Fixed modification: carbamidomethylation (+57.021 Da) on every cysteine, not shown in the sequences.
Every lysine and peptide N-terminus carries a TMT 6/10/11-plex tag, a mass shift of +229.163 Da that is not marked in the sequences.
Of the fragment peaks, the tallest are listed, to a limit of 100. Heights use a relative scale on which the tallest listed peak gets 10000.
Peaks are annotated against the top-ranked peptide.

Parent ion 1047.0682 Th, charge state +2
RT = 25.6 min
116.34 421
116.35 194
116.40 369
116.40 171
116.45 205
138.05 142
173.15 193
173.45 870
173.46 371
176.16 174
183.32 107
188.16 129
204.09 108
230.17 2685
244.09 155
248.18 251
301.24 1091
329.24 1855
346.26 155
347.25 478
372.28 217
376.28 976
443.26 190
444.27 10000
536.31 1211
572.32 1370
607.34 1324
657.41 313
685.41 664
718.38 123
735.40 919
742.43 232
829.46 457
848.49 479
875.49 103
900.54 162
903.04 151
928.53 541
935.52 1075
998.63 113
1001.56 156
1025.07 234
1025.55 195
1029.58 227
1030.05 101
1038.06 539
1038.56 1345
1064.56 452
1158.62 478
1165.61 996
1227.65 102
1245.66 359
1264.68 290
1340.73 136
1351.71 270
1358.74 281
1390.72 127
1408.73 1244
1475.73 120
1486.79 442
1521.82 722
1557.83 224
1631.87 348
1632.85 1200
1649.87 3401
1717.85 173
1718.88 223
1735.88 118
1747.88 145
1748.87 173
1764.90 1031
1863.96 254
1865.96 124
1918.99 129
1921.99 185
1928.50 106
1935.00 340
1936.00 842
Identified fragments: 376.28 -> y1, 536.31 -> y2, 607.34 -> y3, 735.40 -> y4, 848.49 -> y5, 935.52 -> y6, 1064.56 -> y7, 1165.61 -> y8, 1264.68 -> y9, 1351.71 -> y10, 1408.73 -> y11, 1521.82 -> y12, 1649.87 -> y13, 1764.90 -> y14, 329.24 -> b1, 444.27 -> b2, 572.32 -> b3, 685.41 -> b4, 742.43 -> b5, 829.46 -> b6, 928.53 -> b7, 1029.58 -> b8, 1158.62 -> b9, 1245.66 -> b10, 1358.74 -> b11, 1486.79 -> b12, 1557.83 -> b13, 1717.85 -> b14, 718.38 -> y4-NH3, 1390.72 -> y11-H2O, 1631.87 -> y13-H2O, 1632.85 -> y13-NH3, 1747.88 -> y14-NH3, 1227.65 -> b10-H2O, 1340.73 -> b11-H2O, 301.24 -> a1, 657.41 -> a4, 900.54 -> a7, 1038.06 -> parent-H2O++, 1038.56 -> parent-NH3++, 244.09 -> int N(+0.98)Q, 230.17 -> whole tag, 1748.87 -> y14-NH3 isotope
Interpretation: VN(+0.98)QIGSVTESLQACK
Confidence: firm, 99%
Alternatives: none in contention
Formula: C83[13C]8H155N21[15N]2O30S | Precursor error: -1.0 ppm | Explained intensity: 83% | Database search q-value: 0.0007 | Precursor neutral mass: 2092.122 Da | Residues whose order the peaks leave open: none

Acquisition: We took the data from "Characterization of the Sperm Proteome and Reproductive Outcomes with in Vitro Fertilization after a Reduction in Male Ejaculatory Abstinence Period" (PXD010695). Organism of origin: Homo sapiens. Conditions of this sample: material: sperm from semen; clinical group: normal. Cleaved with trypsin. Measured on Orbitrap Fusion (HCD).